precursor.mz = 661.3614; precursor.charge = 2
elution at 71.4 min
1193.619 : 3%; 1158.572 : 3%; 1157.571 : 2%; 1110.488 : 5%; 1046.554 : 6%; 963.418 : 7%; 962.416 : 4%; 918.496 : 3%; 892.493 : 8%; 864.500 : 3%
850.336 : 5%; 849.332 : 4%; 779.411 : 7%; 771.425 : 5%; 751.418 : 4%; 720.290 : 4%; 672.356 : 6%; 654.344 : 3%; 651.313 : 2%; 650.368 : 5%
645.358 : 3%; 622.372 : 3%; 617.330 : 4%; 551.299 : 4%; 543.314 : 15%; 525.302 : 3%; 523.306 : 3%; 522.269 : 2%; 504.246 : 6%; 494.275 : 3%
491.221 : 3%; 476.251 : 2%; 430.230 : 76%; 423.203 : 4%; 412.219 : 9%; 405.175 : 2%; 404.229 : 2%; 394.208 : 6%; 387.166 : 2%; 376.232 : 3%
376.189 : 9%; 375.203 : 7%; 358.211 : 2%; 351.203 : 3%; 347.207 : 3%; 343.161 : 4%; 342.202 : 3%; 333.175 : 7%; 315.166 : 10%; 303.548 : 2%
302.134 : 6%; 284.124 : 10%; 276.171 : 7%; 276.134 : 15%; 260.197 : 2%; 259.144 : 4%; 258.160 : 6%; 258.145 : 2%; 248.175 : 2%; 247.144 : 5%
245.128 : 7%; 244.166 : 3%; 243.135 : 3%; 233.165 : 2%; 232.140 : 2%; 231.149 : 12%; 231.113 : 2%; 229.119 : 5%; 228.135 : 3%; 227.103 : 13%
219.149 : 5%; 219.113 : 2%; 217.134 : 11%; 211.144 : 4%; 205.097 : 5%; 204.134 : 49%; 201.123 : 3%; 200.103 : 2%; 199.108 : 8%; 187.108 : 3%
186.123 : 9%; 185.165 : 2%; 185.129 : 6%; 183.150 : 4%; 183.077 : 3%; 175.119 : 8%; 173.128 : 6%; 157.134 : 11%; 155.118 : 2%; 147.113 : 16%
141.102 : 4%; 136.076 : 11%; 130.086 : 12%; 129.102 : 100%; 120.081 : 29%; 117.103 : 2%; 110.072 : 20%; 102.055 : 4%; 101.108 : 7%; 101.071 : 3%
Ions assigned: y1 +K at 147.113, y2 +G at 204.134, y3 +E at 333.175, y4 +P at 430.230, y5 +L at 543.314, y6 +E at 672.356, y7 +V at 771.425, y8 +F at 918.496, y10 +GA at 1046.554, y11 +F at 1193.619, b2 +KF at 276.171, b4 +GA at 404.229, b5 +F at 551.299, b6 +V at 650.368, b7 +E at 779.411, b8 +L at 892.493, y1-H2O at 129.102, y1-NH3 at 130.086, y2-H2O at 186.123, y2-NH3 at 187.108, y3-H2O at 315.166, y4-H2O at 412.219, y5-H2O at 525.302, y6-H2O at 654.344, b2-H2O at 258.160, b2-NH3 at 259.144, a1 at 101.108, a2 at 248.175, a4 at 376.232, a5 at 523.306, a6 at 622.372, a7 at 751.418, a8 at 864.500, int. LP-CO at 183.150, int. PE-CO at 199.108, int. VE-CO at 201.123, int. FG at 205.097, int. LP at 211.144, int. AF at 219.113, int. FV-CO at 219.149, int. PE at 227.103, int. VE at 229.119, int. EL at 243.135, int. FV at 247.144, int. FGA at 276.134, int. PEG at 284.124, int. VEL at 342.202, int. GAFV at 375.203, int. FVE at 376.189, int. FGAF at 423.203, imm E at 102.055, imm F at 120.081
Putative IDs:
#1 KFGAFVELPEGK (99%)
Modifications: none
Elemental formula: C63H96N14O17
Precursor mass error: +0.3 ppm
Bond coverage: 10 of 11
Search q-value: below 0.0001
Observed mass: 1320.708 Da

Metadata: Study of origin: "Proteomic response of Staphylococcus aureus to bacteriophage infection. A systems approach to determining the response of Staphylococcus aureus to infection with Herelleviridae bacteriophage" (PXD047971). The biological material was derived from Staphylococcus aureus. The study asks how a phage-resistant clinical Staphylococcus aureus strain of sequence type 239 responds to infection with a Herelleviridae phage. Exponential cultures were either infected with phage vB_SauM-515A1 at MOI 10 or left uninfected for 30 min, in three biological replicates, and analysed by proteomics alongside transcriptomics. The proteins had been digested by trypsin. Note that the instrument was Q Exactive HF.